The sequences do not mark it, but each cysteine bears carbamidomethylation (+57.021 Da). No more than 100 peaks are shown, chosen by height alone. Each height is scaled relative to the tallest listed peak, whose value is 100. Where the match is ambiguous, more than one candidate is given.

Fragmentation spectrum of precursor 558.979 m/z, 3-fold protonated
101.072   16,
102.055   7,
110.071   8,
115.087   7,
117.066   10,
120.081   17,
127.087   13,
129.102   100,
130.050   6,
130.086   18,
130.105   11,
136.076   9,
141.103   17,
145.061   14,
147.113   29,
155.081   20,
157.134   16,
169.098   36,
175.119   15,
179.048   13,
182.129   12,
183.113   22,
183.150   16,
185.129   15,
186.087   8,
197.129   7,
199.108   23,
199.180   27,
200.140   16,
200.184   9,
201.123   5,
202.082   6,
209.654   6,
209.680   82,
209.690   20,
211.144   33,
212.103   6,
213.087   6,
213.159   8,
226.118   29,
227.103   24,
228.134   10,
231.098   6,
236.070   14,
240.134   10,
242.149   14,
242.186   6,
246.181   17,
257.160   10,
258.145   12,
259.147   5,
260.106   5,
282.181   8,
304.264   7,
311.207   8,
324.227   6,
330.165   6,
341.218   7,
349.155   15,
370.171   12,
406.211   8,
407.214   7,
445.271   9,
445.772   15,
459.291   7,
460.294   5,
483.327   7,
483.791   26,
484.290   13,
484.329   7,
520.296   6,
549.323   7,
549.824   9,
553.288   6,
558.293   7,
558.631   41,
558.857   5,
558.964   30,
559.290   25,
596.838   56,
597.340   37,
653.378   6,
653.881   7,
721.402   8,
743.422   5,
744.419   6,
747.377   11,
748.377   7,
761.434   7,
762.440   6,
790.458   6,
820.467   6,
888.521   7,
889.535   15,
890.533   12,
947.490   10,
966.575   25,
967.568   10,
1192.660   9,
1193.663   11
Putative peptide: SGGPAIPEPIRQPEVK (confident)
Modified residues: none; Formula: C74H123N21O23; Calculated monoisotopic mass: 1673.9101 Da; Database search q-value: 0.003; Measured neutral mass: 1673.915 Da; Peptide ends: one end was not made by the enzyme
Labelled peaks:
- y1-H2O, 129.102
- y10++, 596.838
- y10++ isotope, 597.340
- y1, 147.113
- y8++, 483.791
- y8, 966.575
- y1-NH3, 130.086
- y2, 246.181
- imm. Q, 101.072
- b2, 145.061
- y8++ isotope, 484.290
- b5, 370.171
- y1-H2O isotope, 130.105
- y10 isotope, 1193.663
- a2, 117.066
- y10, 1192.660
- imm. E, 102.055
- y11++ isotope, 653.881
- y11++, 653.378
- b3, 202.082

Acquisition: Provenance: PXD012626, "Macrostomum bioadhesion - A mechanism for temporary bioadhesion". Derived from Macrostomum lignano. Recorded for this sample: strain: DV1. Peptides were generated by digestion with trypsin. Instrument: Q Exactive, HCD.